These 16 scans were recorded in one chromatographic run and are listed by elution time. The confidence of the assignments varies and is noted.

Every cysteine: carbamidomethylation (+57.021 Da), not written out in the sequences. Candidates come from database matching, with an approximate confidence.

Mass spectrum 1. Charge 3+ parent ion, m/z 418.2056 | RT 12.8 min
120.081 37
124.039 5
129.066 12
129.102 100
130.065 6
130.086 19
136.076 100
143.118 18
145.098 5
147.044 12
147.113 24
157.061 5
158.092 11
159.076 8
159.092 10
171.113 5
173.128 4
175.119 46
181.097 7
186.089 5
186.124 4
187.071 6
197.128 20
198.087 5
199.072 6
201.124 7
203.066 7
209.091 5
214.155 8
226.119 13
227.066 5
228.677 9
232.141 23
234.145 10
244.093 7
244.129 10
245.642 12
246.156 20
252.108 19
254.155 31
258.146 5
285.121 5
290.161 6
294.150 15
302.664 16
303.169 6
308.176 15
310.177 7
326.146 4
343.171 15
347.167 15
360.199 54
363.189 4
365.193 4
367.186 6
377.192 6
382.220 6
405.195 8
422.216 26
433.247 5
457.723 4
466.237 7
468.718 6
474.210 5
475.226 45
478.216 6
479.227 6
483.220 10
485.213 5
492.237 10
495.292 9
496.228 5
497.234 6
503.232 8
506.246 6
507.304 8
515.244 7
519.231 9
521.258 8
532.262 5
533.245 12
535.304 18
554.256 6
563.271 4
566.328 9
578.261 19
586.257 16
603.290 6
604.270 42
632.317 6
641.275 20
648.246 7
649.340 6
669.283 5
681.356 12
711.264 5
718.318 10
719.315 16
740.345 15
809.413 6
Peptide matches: no reliable match

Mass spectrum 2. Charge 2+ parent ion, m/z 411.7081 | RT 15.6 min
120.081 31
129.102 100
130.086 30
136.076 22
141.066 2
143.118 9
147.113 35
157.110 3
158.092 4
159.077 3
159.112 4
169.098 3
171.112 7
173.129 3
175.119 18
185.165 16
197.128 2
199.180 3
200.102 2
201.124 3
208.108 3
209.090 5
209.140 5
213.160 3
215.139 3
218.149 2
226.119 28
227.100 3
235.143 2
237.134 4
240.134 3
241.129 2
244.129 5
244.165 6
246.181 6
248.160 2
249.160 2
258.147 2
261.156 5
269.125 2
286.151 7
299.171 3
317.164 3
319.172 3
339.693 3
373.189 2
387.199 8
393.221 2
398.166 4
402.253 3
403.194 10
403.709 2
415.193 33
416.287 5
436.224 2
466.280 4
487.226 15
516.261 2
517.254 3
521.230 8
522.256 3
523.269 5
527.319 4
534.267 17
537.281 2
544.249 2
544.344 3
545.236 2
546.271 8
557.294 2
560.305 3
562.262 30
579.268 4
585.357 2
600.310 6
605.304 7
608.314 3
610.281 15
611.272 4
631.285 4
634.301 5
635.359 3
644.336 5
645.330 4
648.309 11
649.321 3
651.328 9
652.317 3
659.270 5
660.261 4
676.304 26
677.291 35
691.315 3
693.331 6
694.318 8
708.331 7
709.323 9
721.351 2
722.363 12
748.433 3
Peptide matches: not identified

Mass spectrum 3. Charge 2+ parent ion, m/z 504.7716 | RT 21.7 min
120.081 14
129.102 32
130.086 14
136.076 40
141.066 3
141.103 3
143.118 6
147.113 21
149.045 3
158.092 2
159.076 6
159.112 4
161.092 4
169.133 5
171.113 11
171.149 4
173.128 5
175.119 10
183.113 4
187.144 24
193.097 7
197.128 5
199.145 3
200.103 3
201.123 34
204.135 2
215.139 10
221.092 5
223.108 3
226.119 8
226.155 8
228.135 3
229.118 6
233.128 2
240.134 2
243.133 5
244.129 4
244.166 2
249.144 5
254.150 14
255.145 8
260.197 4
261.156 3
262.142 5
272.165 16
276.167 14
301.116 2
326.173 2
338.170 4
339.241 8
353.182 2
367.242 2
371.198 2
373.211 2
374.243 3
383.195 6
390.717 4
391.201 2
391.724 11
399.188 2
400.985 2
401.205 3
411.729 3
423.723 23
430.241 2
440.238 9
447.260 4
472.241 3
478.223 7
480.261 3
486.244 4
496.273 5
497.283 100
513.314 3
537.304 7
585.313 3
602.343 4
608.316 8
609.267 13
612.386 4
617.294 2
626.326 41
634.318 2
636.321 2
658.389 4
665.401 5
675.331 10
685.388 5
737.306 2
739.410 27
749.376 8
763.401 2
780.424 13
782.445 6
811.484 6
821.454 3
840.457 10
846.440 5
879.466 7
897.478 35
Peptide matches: {"DLDKYNLK": "98%"}
Modified residues: none; Mass error: -0.1 ppm; Bonds covered: 7 of 7; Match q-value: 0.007; Residues the ladder does not order: none
Marked peaks: 129.102 [y1-H2O] | 130.086 [y1-NH3] | 136.076 [immonium Y] | 147.113 [y1] | 201.123 [a2] | 229.118 [b2] | 260.197 [y2] | 374.243 [y3] | 390.717 [y6^2] | 447.260 [y7^2] | 472.241 [b4] | 537.304 [y4] | 617.294 [b5-H2O] | 665.401 [y5] | 763.401 [y6-NH3] | 780.424 [y6]

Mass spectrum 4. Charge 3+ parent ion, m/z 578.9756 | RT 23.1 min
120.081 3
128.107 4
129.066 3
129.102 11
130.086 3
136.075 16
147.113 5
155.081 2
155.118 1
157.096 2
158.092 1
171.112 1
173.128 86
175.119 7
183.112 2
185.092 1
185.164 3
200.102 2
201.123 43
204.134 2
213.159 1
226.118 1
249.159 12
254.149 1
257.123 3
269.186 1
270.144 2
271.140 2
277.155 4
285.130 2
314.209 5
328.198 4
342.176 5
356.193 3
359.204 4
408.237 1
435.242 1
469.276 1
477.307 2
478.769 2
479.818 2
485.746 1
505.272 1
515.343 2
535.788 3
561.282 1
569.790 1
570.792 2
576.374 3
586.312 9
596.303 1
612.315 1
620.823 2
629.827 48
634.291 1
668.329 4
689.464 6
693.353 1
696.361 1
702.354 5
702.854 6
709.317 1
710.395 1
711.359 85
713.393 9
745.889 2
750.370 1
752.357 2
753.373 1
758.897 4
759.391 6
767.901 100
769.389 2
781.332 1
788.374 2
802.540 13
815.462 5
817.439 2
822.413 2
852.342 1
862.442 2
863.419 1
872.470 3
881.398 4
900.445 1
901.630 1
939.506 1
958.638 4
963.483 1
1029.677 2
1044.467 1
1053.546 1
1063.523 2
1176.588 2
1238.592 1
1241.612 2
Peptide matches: {"TVIYSTNSRPTGVPSR": "98%"}
Modified residues: none; Mass error: -0.6 ppm; Bonds covered: 10 of 15; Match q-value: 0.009; Residues the ladder does not order: S8-R9, P10-V13, P14-S15
Marked peaks: 129.102 [int. GV-CO] | 136.075 [immonium Y] | 157.096 [int. GV] | 158.092 [y1-NH3] | 173.128 [a2] | 175.119 [y1] | 183.112 [b2-H2O] | 185.092 [int. PS] | 185.164 [int. VI-CO] | 201.123 [b2] | 213.159 [int. VI] | 249.159 [int. IY-CO] | 254.149 [int. GVP] | 277.155 [int. IY] | 314.209 [b3] | 342.176 [y3-NH3] | 359.204 [y3] | 478.769 [y9^2] | 535.788 [y10^2] | 586.312 [y11^2] | 620.823 [y12-H2O^2] | 629.827 [y12^2] | 696.361 [y7-NH3] | 702.354 [y13-H2O^2] | 702.854 [y13-H2O^2 isotope] | 711.359 [y13^2] | 713.393 [y7] | 758.897 [y14-H2O^2] | 759.391 [y14-NH3^2] | 767.901 [y14^2] | 817.439 [y15^2] | 939.506 [y9-NH3] | 1053.546 [y10-NH3] | 1241.612 [y12-NH3]

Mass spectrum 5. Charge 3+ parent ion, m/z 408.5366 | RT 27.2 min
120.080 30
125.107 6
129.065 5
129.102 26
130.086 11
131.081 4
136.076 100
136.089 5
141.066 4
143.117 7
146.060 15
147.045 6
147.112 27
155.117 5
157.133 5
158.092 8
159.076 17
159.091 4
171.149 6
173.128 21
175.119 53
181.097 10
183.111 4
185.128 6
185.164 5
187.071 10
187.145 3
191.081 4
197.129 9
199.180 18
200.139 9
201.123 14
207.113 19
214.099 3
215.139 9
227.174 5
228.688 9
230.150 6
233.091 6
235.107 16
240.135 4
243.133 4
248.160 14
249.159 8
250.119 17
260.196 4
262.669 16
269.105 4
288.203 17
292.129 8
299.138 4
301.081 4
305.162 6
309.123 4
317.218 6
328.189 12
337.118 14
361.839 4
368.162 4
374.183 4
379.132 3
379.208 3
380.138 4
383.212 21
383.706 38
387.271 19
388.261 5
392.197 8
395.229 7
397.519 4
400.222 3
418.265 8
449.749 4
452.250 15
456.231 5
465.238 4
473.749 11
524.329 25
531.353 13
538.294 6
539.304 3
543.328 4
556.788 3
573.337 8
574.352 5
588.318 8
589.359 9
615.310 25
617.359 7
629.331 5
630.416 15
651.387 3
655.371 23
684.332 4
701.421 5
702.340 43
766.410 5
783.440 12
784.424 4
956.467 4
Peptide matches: not identified

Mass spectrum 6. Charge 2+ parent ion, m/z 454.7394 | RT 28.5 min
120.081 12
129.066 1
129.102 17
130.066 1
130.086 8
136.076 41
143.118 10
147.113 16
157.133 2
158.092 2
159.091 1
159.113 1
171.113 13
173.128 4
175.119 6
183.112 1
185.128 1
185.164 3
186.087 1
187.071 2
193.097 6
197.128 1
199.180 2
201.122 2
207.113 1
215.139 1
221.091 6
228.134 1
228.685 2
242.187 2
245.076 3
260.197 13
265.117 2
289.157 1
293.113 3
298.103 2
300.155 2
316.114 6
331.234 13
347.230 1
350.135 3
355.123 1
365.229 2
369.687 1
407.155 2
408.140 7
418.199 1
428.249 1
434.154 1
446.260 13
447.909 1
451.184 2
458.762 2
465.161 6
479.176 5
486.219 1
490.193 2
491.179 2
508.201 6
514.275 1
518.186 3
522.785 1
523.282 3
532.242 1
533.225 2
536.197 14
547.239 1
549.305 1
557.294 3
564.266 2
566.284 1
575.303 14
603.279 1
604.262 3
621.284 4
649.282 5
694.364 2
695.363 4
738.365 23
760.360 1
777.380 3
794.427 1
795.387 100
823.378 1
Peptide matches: {"IGYEDALK": "98%"}
Modified residues: none; Mass error: -0.9 ppm; Bonds covered: 7 of 7; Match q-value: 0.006; Residues the ladder does not order: none
Marked peaks: 129.102 [y1-H2O] | 130.086 [y1-NH3] | 136.076 [immonium Y] | 143.118 [a2] | 147.113 [y1] | 157.133 [int. AL-CO] | 171.113 [b2] | 185.128 [int. AL] | 187.071 [int. DA] | 193.097 [int. GY-CO] | 221.091 [int. GY] | 242.187 [y2-H2O] | 245.076 [int. ED] | 260.197 [y2] | 265.117 [int. YE-CO] | 293.113 [int. YE] | 298.103 [int. EDA-H2O] | 300.155 [int. DAL] | 316.114 [int. EDA] | 331.234 [y3] | 350.135 [int. GYE] | 369.687 [y6^2] | 408.140 [int. YED] | 428.249 [y4-H2O] | 446.260 [y4] | 465.161 [int. GYED] | 479.176 [int. YEDA] | 557.294 [y5-H2O] | 575.303 [y5] | 621.284 [a6] | 649.282 [b6] | 738.365 [y6] | 777.380 [y7-H2O] | 795.387 [y7]

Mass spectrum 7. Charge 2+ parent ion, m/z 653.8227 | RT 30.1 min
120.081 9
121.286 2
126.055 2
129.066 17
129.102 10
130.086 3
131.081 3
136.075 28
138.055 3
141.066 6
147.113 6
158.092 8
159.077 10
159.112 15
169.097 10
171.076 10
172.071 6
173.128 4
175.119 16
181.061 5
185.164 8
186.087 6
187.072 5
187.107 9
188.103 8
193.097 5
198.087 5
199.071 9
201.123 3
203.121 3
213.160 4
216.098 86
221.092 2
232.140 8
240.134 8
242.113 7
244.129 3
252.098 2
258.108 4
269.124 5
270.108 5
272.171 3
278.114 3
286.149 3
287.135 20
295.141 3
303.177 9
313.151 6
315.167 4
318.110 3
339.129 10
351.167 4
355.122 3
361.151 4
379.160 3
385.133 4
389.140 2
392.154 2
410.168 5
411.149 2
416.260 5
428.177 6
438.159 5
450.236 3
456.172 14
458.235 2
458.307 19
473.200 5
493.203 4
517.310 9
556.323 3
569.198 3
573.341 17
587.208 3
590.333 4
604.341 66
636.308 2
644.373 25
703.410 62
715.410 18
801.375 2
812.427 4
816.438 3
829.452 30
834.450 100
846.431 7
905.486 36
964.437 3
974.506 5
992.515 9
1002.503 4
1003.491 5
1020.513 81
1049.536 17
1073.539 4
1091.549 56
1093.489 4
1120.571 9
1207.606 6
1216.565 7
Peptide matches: no reliable match

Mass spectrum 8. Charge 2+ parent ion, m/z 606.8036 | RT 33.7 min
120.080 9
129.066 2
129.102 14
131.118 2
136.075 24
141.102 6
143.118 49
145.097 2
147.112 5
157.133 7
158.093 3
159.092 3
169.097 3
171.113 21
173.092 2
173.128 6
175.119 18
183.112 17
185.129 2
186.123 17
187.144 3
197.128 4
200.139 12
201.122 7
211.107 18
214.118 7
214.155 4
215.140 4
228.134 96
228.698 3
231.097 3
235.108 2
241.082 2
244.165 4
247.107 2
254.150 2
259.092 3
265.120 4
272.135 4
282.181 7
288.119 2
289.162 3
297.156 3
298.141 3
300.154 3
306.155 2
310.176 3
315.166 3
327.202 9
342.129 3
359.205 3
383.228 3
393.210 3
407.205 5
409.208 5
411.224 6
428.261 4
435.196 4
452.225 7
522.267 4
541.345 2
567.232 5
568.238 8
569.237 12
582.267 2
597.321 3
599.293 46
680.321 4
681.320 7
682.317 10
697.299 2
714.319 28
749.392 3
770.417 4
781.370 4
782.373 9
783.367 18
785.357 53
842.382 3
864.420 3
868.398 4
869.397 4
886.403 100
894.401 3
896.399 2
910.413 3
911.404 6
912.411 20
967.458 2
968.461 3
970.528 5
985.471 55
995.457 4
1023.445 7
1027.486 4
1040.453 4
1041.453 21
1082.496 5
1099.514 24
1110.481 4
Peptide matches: {"INVTADFYNR": "99%"}
Modified residues: none; Mass error: -0.7 ppm; Bonds covered: 9 of 9; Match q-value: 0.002; Residues the ladder does not order: none
Marked peaks: 120.080 [immonium F] | 136.075 [immonium Y] | 145.097 [int. TA-CO] | 158.093 [y1-NH3] | 173.092 [int. TA] | 173.128 [int. VT-CO] | 175.119 [y1] | 183.112 [int. VT-H2O] | 186.123 [int. NV-CO] | 200.139 [a2] | 201.122 [int. VT] | 211.107 [b2-NH3] | 214.118 [int. NV] | 228.134 [b2] | 272.135 [y2-NH3] | 288.119 [int. TAD] | 289.162 [y2] | 297.156 [int. NVT-H2O] | 310.176 [b3-NH3] | 315.166 [int. NVT] | 327.202 [b3] | 411.224 [b4-NH3] | 435.196 [y3-NH3] | 452.225 [y3] | 582.267 [y4-NH3] | 599.293 [y4] | 697.299 [y5-NH3] | 714.319 [y5] | 785.357 [y6] | 868.398 [y7-H2O] | 869.397 [y7-H2O isotope] | 886.403 [y7] | 967.458 [y8-H2O] | 985.471 [y8] | 1082.496 [y9-NH3] | 1099.514 [y9]

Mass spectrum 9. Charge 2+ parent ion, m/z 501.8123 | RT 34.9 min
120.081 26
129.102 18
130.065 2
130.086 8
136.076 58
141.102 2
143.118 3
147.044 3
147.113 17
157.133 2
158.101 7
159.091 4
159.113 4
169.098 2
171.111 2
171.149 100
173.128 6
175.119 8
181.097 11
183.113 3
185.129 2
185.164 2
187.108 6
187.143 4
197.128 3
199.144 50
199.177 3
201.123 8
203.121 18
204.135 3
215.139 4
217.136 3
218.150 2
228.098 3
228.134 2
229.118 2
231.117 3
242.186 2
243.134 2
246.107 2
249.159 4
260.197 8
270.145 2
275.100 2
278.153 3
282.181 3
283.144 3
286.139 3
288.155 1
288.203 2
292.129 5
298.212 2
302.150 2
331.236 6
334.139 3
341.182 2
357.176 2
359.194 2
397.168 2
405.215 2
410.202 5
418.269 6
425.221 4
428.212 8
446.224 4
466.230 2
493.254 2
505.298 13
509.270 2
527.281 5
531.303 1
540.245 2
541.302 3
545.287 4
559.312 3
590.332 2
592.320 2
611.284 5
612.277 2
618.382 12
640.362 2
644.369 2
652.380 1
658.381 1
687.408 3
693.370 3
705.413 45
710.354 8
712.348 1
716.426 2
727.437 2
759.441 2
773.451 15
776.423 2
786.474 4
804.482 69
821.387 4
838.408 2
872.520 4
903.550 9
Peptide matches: {"VVVSLSSALK": "99%"}
Modified residues: none; Mass error: -2.0 ppm; Bonds covered: 9 of 9; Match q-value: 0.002; Residues the ladder does not order: none
Marked peaks: 129.102 [y1-H2O] | 130.086 [y1-NH3] | 147.113 [y1] | 157.133 [int. AL-CO] | 159.113 [int. VS-CO] | 169.098 [int. VS-H2O] | 171.149 [a2] | 173.128 [int. SL-CO] | 183.113 [int. SL-H2O] | 185.129 [int. AL] | 187.108 [int. VS] | 199.144 [b2] | 201.123 [int. SL] | 228.098 [int. SSA-H2O] | 242.186 [y2-H2O] | 246.107 [int. SSA] | 260.197 [y2] | 270.145 [int. SLS-H2O] | 288.155 [int. SLS] | 298.212 [b3] | 331.236 [y3] | 359.194 [int. LSSA] | 418.269 [y4] | 505.298 [y5] | 618.382 [y6] | 687.408 [y7-H2O] | 705.413 [y7] | 786.474 [y8-H2O] | 804.482 [y8] | 903.550 [y9]

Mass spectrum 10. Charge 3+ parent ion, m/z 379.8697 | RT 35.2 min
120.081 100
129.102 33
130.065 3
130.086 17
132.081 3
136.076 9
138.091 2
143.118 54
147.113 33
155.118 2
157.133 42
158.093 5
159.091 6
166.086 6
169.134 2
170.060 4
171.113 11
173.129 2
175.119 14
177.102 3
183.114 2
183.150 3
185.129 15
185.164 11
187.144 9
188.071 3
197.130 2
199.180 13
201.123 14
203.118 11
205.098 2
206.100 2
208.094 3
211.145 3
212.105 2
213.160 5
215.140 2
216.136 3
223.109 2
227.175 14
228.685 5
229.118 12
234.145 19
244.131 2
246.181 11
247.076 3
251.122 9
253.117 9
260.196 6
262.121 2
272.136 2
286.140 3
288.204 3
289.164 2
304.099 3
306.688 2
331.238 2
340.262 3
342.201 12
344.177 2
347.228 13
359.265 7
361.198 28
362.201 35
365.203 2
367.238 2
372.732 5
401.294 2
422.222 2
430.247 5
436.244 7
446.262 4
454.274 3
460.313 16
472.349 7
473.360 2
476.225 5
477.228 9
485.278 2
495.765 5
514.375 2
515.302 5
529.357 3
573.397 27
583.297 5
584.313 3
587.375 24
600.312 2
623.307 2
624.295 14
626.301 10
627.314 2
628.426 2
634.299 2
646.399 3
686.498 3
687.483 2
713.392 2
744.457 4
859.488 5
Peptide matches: no confident match

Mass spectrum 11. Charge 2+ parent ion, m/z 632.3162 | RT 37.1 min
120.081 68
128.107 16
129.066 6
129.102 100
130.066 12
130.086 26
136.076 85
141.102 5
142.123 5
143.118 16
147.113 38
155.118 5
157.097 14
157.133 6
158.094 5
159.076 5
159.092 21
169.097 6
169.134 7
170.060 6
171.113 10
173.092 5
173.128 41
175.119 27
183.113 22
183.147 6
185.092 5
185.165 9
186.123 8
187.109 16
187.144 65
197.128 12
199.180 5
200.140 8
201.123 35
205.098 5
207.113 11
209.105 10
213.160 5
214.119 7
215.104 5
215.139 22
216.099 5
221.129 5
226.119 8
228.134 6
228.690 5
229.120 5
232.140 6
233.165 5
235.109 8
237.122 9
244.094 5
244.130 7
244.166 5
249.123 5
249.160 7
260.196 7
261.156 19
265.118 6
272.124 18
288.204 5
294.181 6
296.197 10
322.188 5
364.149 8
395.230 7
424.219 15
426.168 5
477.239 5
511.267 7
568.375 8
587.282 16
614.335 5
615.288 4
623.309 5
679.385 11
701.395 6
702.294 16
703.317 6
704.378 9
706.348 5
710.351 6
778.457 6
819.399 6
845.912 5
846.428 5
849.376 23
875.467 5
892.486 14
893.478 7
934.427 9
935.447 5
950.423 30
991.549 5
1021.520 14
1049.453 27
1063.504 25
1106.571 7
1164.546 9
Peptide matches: {"VTLTFDYYNK": "99%"}
Modified residues: none; Mass error: -0.4 ppm; Bonds covered: 7 of 9; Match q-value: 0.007; Residues the ladder does not order: V1-T2, F5-D6
Marked peaks: 120.081 [immonium F] | 129.102 [y1-H2O] | 130.086 [y1-NH3] | 136.076 [immonium Y] | 147.113 [y1] | 173.128 [a2] | 183.113 [b2-H2O] | 201.123 [b2] | 244.130 [y2-NH3] | 261.156 [y2] | 296.197 [b3-H2O] | 364.149 [int. TFD] | 424.219 [y3] | 426.168 [int. FDY] | 587.282 [y4] | 623.309 [precursor-H2O^2] | 849.376 [y6] | 950.423 [y7] | 1063.504 [y8]

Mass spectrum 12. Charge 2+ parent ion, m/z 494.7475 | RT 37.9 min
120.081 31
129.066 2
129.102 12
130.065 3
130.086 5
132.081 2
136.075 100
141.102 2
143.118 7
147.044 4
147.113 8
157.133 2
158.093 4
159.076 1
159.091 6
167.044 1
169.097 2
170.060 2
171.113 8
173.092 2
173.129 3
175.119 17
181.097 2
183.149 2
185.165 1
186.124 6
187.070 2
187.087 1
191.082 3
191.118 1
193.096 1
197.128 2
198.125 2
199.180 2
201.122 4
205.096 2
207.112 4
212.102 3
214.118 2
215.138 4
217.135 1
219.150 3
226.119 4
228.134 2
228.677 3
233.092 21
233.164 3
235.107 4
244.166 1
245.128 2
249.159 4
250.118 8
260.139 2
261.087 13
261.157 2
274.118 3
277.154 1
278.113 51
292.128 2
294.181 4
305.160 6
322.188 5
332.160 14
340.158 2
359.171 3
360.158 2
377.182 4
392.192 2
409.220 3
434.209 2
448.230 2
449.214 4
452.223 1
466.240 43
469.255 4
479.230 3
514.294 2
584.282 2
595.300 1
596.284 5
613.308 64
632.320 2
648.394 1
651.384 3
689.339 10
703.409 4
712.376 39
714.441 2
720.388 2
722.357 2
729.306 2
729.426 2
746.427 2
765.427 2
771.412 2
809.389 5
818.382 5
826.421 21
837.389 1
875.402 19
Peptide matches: {"LGEGYFFR": "95%"}
Modified residues: none; Mass error: -1.0 ppm; Bonds covered: 7 of 7; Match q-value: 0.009; Residues the ladder does not order: none
Marked peaks: 120.081 [immonium F] | 136.075 [immonium Y] | 143.118 [a2] | 158.093 [y1-NH3] | 171.113 [b2] | 175.119 [y1] | 305.160 [y2-NH3] | 322.188 [y2] | 469.255 [y3] | 632.320 [y4] | 689.339 [y5] | 818.382 [y6] | 875.402 [y7]

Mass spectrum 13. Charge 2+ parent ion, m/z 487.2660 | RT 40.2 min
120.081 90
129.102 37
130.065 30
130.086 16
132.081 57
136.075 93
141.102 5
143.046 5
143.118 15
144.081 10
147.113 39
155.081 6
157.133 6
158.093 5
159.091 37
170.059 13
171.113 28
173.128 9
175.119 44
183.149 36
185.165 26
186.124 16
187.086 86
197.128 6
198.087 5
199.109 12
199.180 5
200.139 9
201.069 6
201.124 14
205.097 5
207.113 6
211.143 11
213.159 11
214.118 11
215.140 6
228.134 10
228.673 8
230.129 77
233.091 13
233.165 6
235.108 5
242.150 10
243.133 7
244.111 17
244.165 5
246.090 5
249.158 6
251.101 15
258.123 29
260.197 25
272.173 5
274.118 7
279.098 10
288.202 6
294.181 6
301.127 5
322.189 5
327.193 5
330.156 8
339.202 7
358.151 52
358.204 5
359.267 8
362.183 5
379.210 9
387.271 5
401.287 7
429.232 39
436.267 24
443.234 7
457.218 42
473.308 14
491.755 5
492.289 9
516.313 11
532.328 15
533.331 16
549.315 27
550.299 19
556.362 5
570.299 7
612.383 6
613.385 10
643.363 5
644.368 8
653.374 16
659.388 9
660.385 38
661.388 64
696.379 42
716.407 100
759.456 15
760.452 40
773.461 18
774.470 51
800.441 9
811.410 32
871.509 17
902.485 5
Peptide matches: {"AWGWNVIK": "98%"}
Modified residues: none; Mass error: -0.7 ppm; Bonds covered: 7 of 7; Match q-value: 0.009; Residues the ladder does not order: none
Marked peaks: 129.102 [y1-H2O] | 130.086 [y1-NH3] | 147.113 [y1] | 159.091 [immonium W] | 230.129 [a2] | 258.123 [b2] | 260.197 [y2] | 359.267 [y3] | 443.234 [y7-NH3^2] | 473.308 [y4] | 659.388 [y5] | 716.407 [y6] | 902.485 [y7]

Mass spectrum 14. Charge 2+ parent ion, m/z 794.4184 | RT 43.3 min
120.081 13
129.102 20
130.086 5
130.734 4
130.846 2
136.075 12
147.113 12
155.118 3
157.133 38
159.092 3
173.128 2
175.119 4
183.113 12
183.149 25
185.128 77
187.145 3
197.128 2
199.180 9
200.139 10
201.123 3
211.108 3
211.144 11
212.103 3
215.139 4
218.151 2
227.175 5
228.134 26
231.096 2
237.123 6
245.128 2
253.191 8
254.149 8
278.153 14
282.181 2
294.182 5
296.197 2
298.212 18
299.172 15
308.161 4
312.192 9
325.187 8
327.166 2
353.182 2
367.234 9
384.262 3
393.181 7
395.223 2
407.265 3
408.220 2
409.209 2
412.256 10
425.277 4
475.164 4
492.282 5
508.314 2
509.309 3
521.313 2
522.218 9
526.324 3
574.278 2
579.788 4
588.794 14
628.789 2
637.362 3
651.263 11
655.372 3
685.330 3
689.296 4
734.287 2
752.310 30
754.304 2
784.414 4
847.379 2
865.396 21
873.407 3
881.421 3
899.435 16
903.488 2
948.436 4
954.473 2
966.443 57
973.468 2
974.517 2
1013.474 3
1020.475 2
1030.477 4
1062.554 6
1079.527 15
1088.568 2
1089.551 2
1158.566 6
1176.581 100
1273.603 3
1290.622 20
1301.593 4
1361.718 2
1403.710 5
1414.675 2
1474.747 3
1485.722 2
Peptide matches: unknown

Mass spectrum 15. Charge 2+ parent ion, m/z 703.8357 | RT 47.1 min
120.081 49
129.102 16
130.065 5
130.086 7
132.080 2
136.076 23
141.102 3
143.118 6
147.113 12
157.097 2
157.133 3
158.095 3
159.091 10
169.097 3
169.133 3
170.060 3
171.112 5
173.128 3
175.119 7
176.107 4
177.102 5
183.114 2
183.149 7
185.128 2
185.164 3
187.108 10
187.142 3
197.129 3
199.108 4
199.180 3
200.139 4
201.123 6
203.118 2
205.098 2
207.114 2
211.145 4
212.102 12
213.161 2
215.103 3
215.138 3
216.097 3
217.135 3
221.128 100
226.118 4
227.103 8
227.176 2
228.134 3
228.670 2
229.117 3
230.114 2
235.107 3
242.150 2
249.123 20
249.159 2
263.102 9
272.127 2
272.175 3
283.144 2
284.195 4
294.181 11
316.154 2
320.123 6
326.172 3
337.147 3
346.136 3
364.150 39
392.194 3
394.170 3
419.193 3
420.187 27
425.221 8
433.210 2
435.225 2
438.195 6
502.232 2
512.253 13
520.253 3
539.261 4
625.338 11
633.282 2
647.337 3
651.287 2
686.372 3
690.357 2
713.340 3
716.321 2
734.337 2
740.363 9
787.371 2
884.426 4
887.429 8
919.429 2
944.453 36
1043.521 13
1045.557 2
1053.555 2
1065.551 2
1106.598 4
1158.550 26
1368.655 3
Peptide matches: {"TFDVGFDLSMFK": "99%"}
Modified residues: none; Mass error: -1.4 ppm; Bonds covered: 10 of 11; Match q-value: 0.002; Residues the ladder does not order: T1-F2
Marked peaks: 120.081 [immonium F] | 129.102 [y1-H2O] | 130.086 [y1-NH3] | 147.113 [y1] | 157.097 [int. VG] | 173.128 [int. LS-CO] | 177.102 [int. GF-CO] | 183.114 [int. LS-H2O] | 187.108 [int. DV-CO] | 201.123 [int. LS] | 205.098 [int. GF] | 215.103 [int. DV] | 221.128 [a2] | 229.117 [int. DL] | 235.107 [int. FD-CO] | 249.123 [b2] | 263.102 [int. FD] | 294.181 [y2] | 320.123 [int. GFD] | 346.136 [b3-H2O] | 364.150 [b3] | 419.193 [int. FDVG] | 425.221 [y3] | 433.210 [int. GFDL] | 502.232 [b5-H2O] | 512.253 [y4] | 625.338 [y5] | 740.363 [y6] | 887.429 [y7] | 944.453 [y8] | 1043.521 [y9] | 1158.550 [y10]

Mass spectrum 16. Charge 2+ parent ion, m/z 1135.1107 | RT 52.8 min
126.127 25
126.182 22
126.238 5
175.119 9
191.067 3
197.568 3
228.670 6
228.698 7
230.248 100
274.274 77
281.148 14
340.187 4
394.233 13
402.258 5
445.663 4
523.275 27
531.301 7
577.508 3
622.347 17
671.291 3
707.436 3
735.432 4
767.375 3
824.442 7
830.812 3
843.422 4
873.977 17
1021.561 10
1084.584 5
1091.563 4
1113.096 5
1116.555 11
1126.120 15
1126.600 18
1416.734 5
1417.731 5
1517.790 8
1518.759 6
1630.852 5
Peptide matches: none found

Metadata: The digesting enzyme was trypsin. Fragmentation: HCD; instrument: Q Exactive HF.